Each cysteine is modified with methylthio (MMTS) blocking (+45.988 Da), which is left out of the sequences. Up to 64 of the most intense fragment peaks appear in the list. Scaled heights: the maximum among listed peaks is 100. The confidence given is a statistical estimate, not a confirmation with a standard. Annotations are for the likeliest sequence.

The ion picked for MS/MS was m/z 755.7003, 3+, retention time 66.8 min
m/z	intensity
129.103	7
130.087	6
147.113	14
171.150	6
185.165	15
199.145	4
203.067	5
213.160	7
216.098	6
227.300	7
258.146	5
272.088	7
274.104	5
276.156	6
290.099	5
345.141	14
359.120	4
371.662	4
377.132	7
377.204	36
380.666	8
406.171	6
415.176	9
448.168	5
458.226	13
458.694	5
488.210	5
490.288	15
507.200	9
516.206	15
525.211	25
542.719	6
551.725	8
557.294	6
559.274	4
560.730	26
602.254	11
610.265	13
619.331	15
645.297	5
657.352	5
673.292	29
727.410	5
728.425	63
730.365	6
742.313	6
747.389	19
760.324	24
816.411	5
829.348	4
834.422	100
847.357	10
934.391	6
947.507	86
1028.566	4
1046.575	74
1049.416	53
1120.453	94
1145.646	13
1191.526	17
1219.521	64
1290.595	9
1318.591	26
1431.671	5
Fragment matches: {"y1-H2O": 129.10, "y1-NH3": 130.09, "y1": 147.11, "internal VV-CO": 171.15, "internal VI-CO": 185.17, "internal VV": 199.15, "internal SD": 203.07, "internal VI": 213.16, "internal SQ": 216.10, "y2-H2O": 258.15, "internal SSD-H2O": 272.09, "internal SDA": 274.10, "y2": 276.16, "internal SSD": 290.10, "internal SQE": 345.14, "b7-H2O²⁺": 371.66, "internal SSSD": 377.13, "y3": 377.20, "b7²⁺": 380.67, "b8-H2O²⁺": 415.18, "internal ISQE": 458.23, "b9-H2O²⁺": 458.69, "b4": 488.21, "y4": 490.29, "b10-H2O²⁺": 516.21, "b10²⁺": 525.21, "b11-H2O²⁺": 551.73, "b11²⁺": 560.73, "b5": 602.25, "b12²⁺": 610.27, "y5": 619.33, "a6": 645.30, "y12-H2O²⁺": 657.35, "b6": 673.29, "y6-NH3": 730.37, "b7-H2O": 742.31, "y6": 747.39, "b7": 760.32, "y7-H2O": 816.41, "b8-H2O": 829.35, "y7": 834.42, "b8": 847.36, "b9": 934.39, "y8": 947.51, "y9-H2O": 1028.57, "y9": 1046.58, "b10": 1049.42, "b11": 1120.45, "y10": 1145.65, "a12": 1191.53, "b12": 1219.52, "a13": 1290.60, "b13": 1318.59, "b14": 1431.67}
Proposed peptide: DRSENASSSDAVVISQEITEK - 0.99
Molecular formula: C91H153N27O40; Theoretical neutral mass: 2264.0768 Da; Precursor mass error: +1.0 ppm; Explained intensity: 90%; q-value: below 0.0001; From protein: Probable disease resistance protein At5g45510 (At5g45510, Q8VZC7); Position in protein: 982-1002; Taxon: Arabidopsis thaliana; Order taken from the database: D1-E4

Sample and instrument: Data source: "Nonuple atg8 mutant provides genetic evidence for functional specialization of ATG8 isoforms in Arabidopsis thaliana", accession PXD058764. Source organism: Arabidopsis thaliana. Conditions of this sample: strain: Col-0; material: seedlings, 7-day-old; extract: streptavidin pull-down of biotinylated proteins, on-bead trypsin digest. Digestion of the proteins employed trypsin. For these measurements the instrument was Orbitrap Exploris 480 and fragmentation was done by HCD.